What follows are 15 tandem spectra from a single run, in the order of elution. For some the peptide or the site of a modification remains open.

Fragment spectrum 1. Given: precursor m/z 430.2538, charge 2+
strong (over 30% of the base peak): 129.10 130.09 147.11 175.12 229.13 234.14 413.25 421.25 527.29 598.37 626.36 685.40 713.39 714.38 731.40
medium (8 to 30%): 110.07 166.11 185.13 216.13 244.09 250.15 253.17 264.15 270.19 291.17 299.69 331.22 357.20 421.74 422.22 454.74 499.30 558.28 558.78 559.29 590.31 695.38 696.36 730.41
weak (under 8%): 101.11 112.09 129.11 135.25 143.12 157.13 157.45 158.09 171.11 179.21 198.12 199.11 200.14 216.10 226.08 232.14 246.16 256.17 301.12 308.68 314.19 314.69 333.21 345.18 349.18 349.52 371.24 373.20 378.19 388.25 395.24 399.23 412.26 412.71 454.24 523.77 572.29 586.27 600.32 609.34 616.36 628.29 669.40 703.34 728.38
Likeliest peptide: LREQVSK (prob. 99%)
Monoisotopic mass: 858.4923 Da; Order not shown by the fragments: L1-R2
Labelled peaks:
y1: 147.11
y2: 234.14
y3: 333.21
y5: 590.31
b2: 270.19
b3: 399.23
b4: 527.29
b4 2+: 264.15
b5: 626.36
b6: 713.39
b6 2+: 357.20
y1-H2O: 129.10
y1-NH3: 130.09
y2-H2O: 216.13
b2-NH3: 253.17
b5-NH3: 609.34
b6-H2O: 695.38
b6-NH3: 696.36
a3: 371.24
a4: 499.30
a5: 598.37
a6: 685.40
parent-H2O 2+: 421.25
parent-NH3 2+: 421.74
Imm-K: 101.11
Imm-R-NH3: 112.09
Imm-R: 129.11

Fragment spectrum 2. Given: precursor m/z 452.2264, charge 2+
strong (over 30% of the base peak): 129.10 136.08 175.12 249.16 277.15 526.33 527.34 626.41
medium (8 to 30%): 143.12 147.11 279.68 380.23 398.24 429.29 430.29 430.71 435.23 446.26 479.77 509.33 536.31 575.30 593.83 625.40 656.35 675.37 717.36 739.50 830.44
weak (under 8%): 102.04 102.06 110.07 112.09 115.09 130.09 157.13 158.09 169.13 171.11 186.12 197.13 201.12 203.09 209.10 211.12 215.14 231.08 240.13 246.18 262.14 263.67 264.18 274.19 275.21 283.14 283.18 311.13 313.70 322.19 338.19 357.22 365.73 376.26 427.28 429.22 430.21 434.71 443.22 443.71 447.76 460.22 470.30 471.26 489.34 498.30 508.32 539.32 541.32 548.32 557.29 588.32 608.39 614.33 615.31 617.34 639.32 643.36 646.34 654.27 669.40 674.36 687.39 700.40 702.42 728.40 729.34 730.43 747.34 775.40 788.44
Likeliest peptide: EGAAEALDK (prob. 90%)
Monoisotopic mass: 902.4345 Da; Order not shown by the fragments: E1-G2, A6-L7
Labelled peaks:
y1: 147.11
y2: 262.14
y4: 446.26
y5: 575.30
y6: 646.34
y7: 717.36
y1-H2O: 129.10
y1-NH3: 130.09
y5-H2O: 557.29
b4-H2O: 311.13
a1: 102.06
parent-H2O 2+: 443.22
parent-NH3 2+: 443.71

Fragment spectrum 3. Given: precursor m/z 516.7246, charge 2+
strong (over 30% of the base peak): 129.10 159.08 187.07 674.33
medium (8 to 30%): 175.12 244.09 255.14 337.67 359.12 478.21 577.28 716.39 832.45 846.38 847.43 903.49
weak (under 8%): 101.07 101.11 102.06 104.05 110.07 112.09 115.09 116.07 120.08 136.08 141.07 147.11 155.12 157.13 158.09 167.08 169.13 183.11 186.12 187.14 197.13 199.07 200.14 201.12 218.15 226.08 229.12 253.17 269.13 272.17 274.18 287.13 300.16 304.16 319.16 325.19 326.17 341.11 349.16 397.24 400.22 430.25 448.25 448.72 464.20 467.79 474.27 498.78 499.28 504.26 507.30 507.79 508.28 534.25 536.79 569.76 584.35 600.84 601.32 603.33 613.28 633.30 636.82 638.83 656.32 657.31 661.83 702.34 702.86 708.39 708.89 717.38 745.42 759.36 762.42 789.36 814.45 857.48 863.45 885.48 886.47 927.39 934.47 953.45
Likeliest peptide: DAGDPVECAR (prob. 99%)
Monoisotopic mass: 1031.4342 Da; Order not shown by the fragments: D1-A2, C8-A9
Labelled peaks:
y1: 175.12
y3: 349.16
y4: 478.21
y5: 577.28
y6: 674.33
y6 2+: 337.67
y7: 789.36
y8: 846.38
b2: 187.07
b3: 244.09
b4: 359.12
y1-NH3: 158.09
y6-H2O: 656.32
y6-NH3: 657.31
b3-H2O: 226.08
b4-H2O: 341.11
a2: 159.08
int PV-CO: 169.13
int PV: 197.13
int PVE: 326.17
Imm-E: 102.06
Imm-R-NH3: 112.09
Likely also present: LDALANGHGTEEAPR (3+), giving b2 229.12, y2 272.17, b3 300.16, y6 702.34, y7 759.36, y9 953.45

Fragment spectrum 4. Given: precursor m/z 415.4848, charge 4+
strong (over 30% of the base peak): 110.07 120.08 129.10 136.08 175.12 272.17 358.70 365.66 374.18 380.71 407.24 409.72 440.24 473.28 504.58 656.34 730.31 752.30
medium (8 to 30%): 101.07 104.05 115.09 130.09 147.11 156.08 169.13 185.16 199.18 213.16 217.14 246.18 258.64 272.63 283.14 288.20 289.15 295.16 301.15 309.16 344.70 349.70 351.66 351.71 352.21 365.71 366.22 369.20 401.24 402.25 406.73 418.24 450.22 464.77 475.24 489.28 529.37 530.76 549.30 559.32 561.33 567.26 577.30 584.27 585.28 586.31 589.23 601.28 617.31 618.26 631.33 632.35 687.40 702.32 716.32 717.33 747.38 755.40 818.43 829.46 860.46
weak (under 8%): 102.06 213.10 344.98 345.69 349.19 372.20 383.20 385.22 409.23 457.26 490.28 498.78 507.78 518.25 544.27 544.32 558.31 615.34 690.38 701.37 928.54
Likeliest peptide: VKETDRIATTAANLR (prob. 90%)
Monoisotopic mass: 1657.9111 Da; Order not shown by the fragments: V1-K2, E3-I7
Labelled peaks:
y1: 175.12
y2: 288.20
y3: 402.25
y4: 473.28
y5: 544.32
y8 2+: 409.23
y13 4+: 358.70
b8 2+: 457.26
b9 2+: 507.78
b10 2+: 558.31
y3-NH3: 385.22
b4-H2O: 440.24
b9-H2O 2+: 498.78
b10-H2O 2+: 549.30
Imm-E: 102.06
Likely also present: KHDHVVLVPTMGALHAGHR (5+), giving y3 369.20, b4 518.25, y5 577.30, b5 617.31, y6 690.38, y8 818.43, b7 829.46, b8 928.54

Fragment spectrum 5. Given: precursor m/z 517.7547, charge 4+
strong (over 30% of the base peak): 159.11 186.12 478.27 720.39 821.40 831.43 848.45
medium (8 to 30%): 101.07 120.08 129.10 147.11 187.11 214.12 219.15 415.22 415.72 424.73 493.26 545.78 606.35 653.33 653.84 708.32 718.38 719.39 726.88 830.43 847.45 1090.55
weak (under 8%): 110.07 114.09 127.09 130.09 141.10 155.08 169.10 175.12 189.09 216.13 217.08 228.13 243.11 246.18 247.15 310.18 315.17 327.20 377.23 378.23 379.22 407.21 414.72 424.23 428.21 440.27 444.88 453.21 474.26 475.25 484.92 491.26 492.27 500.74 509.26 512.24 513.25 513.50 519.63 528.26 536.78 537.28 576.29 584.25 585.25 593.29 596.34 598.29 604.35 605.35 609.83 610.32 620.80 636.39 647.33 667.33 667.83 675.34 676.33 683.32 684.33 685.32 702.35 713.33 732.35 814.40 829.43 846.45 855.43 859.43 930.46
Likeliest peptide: QASDKLGQGGAAEHAAQAVCR (prob. 90%)
Monoisotopic mass: 2066.9916 Da; Order not shown by the fragments: Q1-L6, G7-Q8, G9-A11, A12-E13, Q17-C20
Labelled peaks:
y1: 175.12
y5: 576.29
y6: 647.33
y7: 718.38
y8: 855.43
y8 2+: 428.21
y10 2+: 528.26
y13 2+: 620.80
y15 2+: 713.33
b5-H2O: 512.24
b7-NH3: 683.32
b13-H2O 2+: 598.29
a1: 101.07
parent-H2O 4+: 513.25
parent-NH3 4+: 513.50
Imm-H: 110.07

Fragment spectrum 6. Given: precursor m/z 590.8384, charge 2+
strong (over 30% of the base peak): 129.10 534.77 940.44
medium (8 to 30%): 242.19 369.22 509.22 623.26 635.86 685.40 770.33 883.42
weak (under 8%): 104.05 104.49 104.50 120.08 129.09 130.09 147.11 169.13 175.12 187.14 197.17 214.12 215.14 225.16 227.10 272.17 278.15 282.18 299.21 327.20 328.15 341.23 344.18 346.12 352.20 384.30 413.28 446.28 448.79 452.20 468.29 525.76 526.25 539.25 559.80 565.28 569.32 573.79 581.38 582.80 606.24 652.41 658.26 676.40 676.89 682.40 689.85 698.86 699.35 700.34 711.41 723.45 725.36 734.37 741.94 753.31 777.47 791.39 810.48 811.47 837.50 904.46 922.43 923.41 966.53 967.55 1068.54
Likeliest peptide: TLENAALVPPR (prob. 90%)
Monoisotopic mass: 1179.6612 Da; Order not shown by the fragments: T1-L2
Labelled peaks:
y1: 175.12
y2: 272.17
y3: 369.22
y4: 468.29
y5: 581.38
y6: 652.41
y7: 723.45
y8: 837.50
y9: 966.53
b2: 215.14
b3: 344.18
y3-NH3: 352.20
a2: 187.14

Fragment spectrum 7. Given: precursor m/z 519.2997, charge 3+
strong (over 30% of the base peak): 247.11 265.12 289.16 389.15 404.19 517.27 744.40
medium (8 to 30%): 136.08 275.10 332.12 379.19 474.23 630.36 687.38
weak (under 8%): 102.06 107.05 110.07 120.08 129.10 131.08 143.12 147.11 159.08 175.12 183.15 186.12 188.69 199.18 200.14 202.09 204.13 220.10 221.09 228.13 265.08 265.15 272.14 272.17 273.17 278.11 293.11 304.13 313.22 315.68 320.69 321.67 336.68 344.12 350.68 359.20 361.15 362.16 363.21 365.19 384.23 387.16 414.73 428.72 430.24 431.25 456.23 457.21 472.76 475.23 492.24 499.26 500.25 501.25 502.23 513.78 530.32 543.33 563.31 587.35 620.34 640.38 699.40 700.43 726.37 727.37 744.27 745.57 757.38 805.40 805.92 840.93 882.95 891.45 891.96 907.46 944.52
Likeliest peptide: SATRFHGVLGVNIGK (prob. 90%)
Monoisotopic mass: 1554.8631 Da; Order not shown by the fragments: S1-A2, T3-H6
Labelled peaks:
y1: 147.11
y2: 204.13
y6: 587.35
y7: 700.43
y13 2+: 699.40
b2: 159.08
b6 2+: 350.68
b7: 757.38
b7 2+: 379.19
b8 2+: 428.72
b10 2+: 513.78
b11 2+: 563.31
b12 2+: 620.34
y1-H2O: 129.10
y2-H2O: 186.12
a2: 131.08
Imm-H: 110.07
Imm-F: 120.08
Likely also present: EYGGLLDNR (2+), giving y1 175.12, y2 289.16, b2 293.11, y3 404.19, y4 517.27, y5 630.36, y6 687.38, y7 744.40, y8 907.46

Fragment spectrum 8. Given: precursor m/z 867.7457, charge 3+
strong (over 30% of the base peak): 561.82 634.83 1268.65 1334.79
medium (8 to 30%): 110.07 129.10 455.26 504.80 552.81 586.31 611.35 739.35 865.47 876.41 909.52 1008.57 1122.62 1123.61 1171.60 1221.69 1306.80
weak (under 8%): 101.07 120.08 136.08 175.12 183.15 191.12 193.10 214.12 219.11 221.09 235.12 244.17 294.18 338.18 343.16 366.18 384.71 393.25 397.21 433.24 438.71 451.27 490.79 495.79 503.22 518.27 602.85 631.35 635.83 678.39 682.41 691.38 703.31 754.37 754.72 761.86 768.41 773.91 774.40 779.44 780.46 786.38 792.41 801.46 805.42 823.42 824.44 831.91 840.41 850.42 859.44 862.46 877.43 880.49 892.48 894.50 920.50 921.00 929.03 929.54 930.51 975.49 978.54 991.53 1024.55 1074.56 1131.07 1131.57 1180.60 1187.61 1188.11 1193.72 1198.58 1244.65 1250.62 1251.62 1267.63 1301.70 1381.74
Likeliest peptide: AFSPYHPCNFGISGDQTTNLIYR (prob. 90%)
Monoisotopic mass: 2600.2118 Da; Order not shown by the fragments: A1-F2, S3-H6, P7-I12, G14-Q16, N19-L20
Labelled peaks:
y1: 175.12
y2: 338.18
y3: 451.27
y5: 678.39
y6: 779.44
y7: 880.49
y10: 1180.60
y11: 1267.63
b2: 219.11
b6: 703.31
y8-NH3: 991.53
y11-NH3: 1250.62
b6-H2O 2+: 343.16
a2: 191.12
Imm-Q: 101.07
Imm-H: 110.07
Imm-F: 120.08
Imm-Y: 136.08
y11-NH3 iso1: 1251.62
Likely also present: QLRPLTAEVNVLPPVVHGSAMFAR (3+), giving y7 739.35, y8 876.41, b8 909.52, y9 975.49, y10 1074.56, b10 1122.62, y11 1171.60, b11 1221.69, y12 1268.65, b12 1334.79, y13 1381.74

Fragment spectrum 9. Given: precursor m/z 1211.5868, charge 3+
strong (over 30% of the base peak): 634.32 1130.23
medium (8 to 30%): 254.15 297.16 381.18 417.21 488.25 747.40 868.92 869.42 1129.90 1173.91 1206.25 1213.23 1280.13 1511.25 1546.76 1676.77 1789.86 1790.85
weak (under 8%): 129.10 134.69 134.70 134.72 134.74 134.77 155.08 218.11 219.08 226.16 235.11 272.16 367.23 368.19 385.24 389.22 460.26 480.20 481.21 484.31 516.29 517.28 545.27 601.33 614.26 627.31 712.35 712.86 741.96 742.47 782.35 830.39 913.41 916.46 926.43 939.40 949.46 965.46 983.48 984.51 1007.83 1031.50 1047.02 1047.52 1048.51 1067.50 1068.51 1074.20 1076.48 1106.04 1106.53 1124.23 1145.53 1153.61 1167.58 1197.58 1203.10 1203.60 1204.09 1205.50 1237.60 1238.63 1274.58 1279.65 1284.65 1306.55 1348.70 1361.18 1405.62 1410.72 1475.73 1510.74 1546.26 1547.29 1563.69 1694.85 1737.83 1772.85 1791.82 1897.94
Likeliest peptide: DMPAQAAEVYHDLVKLDPTDSVAVKSEKDCMAR (prob. 90%)
Monoisotopic mass: 3631.7321 Da; Order not shown by the fragments: D1-A6, A7-V9, H11-V14, K15-L16, P18-D20, S21-V22, A23-V24, S26-D29, C30-R33
Labelled peaks:
y4: 480.20
y8: 939.40
y9: 1067.50
y11: 1237.60
y13 2+: 712.35
y16 2+: 868.92
y17 2+: 926.43
y19 2+: 1047.02
b6: 614.26
b9: 913.41
b10: 1076.48
b28-H2O 2+: 1510.74
b28-NH3 2+: 1511.25
a2: 219.08
y13 2+ iso1: 712.86
y16 2+ iso1: 869.42
y19 2+ iso1: 1047.52

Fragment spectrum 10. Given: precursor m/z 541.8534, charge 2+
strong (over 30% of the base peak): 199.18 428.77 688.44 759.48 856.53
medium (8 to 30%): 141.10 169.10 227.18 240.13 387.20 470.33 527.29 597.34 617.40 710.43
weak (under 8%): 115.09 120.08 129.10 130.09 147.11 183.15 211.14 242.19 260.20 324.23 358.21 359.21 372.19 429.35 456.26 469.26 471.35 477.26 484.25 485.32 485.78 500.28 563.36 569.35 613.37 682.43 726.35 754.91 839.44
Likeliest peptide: ILPAAFPLLK (prob. 99%)
Monoisotopic mass: 1081.6900 Da; Order not shown by the fragments: none
Labelled peaks:
y1: 147.11
y2: 260.20
y4: 470.33
y5: 617.40
y6: 688.44
y7: 759.48
y8: 856.53
y8 2+: 428.77
y9 2+: 485.32
b2: 227.18
b3: 324.23
b6: 613.37
b7: 710.43
y1-H2O: 129.10
y1-NH3: 130.09
y2-H2O: 242.19
a2: 199.18
a7: 682.43
int PA-CO: 141.10
int PA: 169.10
int LP-CO: 183.15
int LP: 211.14
int PAA: 240.13
int FPL: 358.21
int PAAF: 387.20
int PAAFP: 484.25
int PAAFPL: 597.34
Imm-F: 120.08

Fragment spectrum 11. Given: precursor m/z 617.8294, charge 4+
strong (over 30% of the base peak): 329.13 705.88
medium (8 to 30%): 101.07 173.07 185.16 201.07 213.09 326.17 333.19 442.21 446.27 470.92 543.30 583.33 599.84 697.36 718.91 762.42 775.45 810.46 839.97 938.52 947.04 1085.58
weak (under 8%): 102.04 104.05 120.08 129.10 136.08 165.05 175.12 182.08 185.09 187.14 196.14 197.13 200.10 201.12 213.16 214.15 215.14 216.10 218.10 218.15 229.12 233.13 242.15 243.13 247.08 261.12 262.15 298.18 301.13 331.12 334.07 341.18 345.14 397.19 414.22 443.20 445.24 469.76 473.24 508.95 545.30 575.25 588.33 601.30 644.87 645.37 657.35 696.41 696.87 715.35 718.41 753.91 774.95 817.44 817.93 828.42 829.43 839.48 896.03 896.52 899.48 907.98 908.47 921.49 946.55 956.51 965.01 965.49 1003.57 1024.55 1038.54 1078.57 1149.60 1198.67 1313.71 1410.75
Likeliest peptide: VLDCDIANLKKLWKDGLTPYY (prob. 60%); other (prob. 40%)
Labelled peaks:
y1: 182.08
y2: 345.14
b2: 213.16
b10: 1085.58
b10 2+: 543.30
a2: 185.16
Imm-Y: 136.08

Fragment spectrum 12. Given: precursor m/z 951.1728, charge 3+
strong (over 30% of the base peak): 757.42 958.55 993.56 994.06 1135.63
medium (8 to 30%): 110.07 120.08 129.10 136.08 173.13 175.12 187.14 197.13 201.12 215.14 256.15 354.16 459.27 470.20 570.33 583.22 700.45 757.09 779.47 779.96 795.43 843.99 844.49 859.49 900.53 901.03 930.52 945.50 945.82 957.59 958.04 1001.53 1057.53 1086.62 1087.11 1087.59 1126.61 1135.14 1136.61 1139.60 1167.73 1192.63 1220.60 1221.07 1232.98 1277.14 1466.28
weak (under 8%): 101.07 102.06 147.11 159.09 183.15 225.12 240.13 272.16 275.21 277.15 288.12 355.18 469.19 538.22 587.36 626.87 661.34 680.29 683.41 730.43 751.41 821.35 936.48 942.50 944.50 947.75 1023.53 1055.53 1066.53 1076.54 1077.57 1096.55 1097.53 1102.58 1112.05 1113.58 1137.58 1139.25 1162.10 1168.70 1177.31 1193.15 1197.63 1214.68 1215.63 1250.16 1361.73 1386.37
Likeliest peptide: [Gln->pyro-Glu]-QLEDNPWADIESRFPIGTVIKGQVR (prob. 90%)
Monoisotopic mass: 2850.4664 Da; Order not shown by the fragments: Q1-L2, S12-F14, P15-I16, G17-V19, G22-V24
Labelled peaks:
y1: 175.12
y4: 459.27
y5: 587.36
y6: 700.45
y9: 957.59
y11: 1167.73
y14 2+: 779.47
y15 2+: 843.99
y16 2+: 900.53
y17 2+: 958.04
y18 2+: 993.56
y19 2+: 1086.62
y20 2+: 1135.14
b2: 225.12
b3: 354.16
b4: 469.19
b6: 680.29
b19 2+: 1076.54
y5-NH3: 570.33
y6-NH3: 683.41
y20-NH3 2+: 1126.61
y24-H2O 2+: 1361.73
a2: 197.13
parent-NH3 3+: 945.50
int IGT: 272.16
int PWA: 355.18
Imm-Q: 101.07
Imm-E: 102.06
Imm-F: 120.08
Imm-W: 159.09
y14 2+ iso1: 779.96
y15 2+ iso1: 844.49
y16 2+ iso1: 901.03
parent-NH3 3+ iso1: 945.82
y18 2+ iso1: 994.06

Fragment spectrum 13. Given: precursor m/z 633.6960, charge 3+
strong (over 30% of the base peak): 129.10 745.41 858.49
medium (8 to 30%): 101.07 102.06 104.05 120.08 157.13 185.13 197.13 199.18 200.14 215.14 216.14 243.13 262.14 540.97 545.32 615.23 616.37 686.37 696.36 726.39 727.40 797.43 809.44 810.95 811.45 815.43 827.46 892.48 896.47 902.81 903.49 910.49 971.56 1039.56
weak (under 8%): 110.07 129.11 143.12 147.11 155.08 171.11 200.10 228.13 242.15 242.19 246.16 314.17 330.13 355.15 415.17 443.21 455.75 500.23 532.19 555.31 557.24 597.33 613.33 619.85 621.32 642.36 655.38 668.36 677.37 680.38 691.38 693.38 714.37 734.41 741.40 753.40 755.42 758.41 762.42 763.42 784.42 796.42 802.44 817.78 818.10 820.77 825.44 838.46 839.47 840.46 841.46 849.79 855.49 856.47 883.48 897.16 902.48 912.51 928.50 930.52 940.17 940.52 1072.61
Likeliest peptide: IAEELGTLTILEAADLVK (prob. 99%)
Monoisotopic mass: 1898.0612 Da; Order not shown by the fragments: I1-A2, L5-G6, A14-V17
Labelled peaks:
y1: 147.11
y5: 545.32
y6: 616.37
y7: 745.41
y8: 858.49
y9: 971.56
y10: 1072.61
b2: 185.13
b3: 314.17
b4: 443.21
b6: 613.33
b7: 714.37
b8: 827.46
b9: 928.50
y1-H2O: 129.10
y7-H2O: 727.40
y8-NH3: 841.46
b7-H2O: 696.36
b8-H2O: 809.44
b9-H2O: 910.49
a2: 157.13
a7: 686.37
Imm-E: 102.06

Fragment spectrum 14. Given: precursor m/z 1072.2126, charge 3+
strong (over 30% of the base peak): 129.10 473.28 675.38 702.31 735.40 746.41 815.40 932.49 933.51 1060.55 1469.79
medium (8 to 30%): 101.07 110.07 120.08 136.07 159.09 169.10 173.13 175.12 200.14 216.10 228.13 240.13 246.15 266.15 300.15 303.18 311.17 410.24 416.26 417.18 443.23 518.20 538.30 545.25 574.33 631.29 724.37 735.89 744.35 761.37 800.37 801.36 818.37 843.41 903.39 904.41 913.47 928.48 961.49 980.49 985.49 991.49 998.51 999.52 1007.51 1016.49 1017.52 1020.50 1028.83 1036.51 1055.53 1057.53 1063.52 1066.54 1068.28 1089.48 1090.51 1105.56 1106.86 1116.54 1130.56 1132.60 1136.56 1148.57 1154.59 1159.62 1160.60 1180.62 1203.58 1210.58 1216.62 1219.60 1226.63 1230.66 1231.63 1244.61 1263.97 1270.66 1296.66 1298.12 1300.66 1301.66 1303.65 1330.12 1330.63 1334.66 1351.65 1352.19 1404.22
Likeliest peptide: LADVCEALIGYGQEPSVPAAAVQWATTGIQR (prob. 99%)
Monoisotopic mass: 3213.6128 Da; Order not shown by the fragments: L1-D3, V4-A7, G12-V17, P18-A20
Labelled peaks:
y1: 175.12
y2: 303.18
y3: 416.26
y4: 473.28
y5: 574.33
y6: 675.38
y7: 746.41
y8: 932.49
y9: 1060.55
y10: 1159.62
y11: 1230.66
y14: 1469.79
y14 2+: 735.40
b3: 300.15
b7: 702.31
b8: 815.40
b9: 928.48
b10: 985.49
b11: 1148.57
b11-H2O: 1130.56
parent-NH3 3+: 1066.54
int PAA: 240.13
int PAAA: 311.17
int PAAAV: 410.24
int CEAL: 417.18
int PAAAVQ: 538.30
Imm-Q: 101.07
Imm-Y: 136.07
Imm-W: 159.09

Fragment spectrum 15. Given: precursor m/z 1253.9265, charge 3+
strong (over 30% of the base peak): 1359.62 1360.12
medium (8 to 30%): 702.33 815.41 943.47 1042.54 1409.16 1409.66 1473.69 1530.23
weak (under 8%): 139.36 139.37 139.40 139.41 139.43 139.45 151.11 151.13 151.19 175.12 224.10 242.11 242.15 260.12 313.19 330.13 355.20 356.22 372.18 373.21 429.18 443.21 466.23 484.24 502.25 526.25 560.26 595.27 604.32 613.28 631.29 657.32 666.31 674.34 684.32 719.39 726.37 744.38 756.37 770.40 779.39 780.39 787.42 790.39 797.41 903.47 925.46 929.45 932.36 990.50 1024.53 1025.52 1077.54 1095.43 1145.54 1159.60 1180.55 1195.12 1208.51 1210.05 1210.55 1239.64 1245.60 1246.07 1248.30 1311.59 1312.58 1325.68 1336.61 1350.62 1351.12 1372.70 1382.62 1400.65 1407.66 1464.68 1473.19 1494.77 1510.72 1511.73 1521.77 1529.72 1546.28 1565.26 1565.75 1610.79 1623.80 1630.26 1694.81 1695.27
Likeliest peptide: ASTLEEALQVPMAEGSTEEYIKAMCSSIGENMALR (prob. 99%)
Monoisotopic mass: 3758.7511 Da; Order not shown by the fragments: A1-T3, P11-A13, G15-Y20, G29-E30, N31-L34
Labelled peaks:
y1: 175.12
y5: 604.32
y7: 790.39
y8: 903.47
y9: 990.50
y10: 1077.54
y11: 1180.55
y12: 1311.59
y13: 1382.62
y14: 1510.72
y15: 1623.80
y21 2+: 1145.54
y22 2+: 1210.05
y25 2+: 1359.62
y26 2+: 1409.16
y27 2+: 1473.19
y28 2+: 1529.72
b3: 260.12
b4: 373.21
b5: 502.25
b6: 631.29
b7: 702.33
b8: 815.41
b9: 943.47
b10: 1042.54
y25-H2O 2+: 1350.62
y26-NH3 2+: 1400.65
y27-NH3 2+: 1464.68
b3-H2O: 242.11
b4-H2O: 355.20
b5-H2O: 484.24
b6-H2O: 613.28
b7-H2O: 684.32
b8-H2O: 797.41
b9-H2O: 925.46
b10-H2O: 1024.53
b10-NH3: 1025.52
a8: 787.42
int LQ: 242.15
int ALQ: 313.19
int EEA: 330.13
int LEE: 372.18
int PMAE: 429.18
int LEEA: 443.21
y22 2+ iso1: 1210.55
y25-H2O 2+ iso1: 1351.12
y25 2+ iso1: 1360.12
y26 2+ iso1: 1409.66
y27 2+ iso1: 1473.69
y14 iso1: 1511.73

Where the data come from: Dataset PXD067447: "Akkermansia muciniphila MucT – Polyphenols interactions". This sample is of Akkermansia muciniphila ATCC BAA-835 origin. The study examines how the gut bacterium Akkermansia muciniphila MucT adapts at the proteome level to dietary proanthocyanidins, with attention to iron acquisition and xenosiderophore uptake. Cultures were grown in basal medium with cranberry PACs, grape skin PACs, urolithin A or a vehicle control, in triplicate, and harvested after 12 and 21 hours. Conditions of this sample: strain: MucT (ATCC BAA-835); material: cells; medium: basal medium; treatment: vehicle control; time: 21 h. For digestion, trypsin was used. Run on Orbitrap Exploris 480, fragmented with HCD.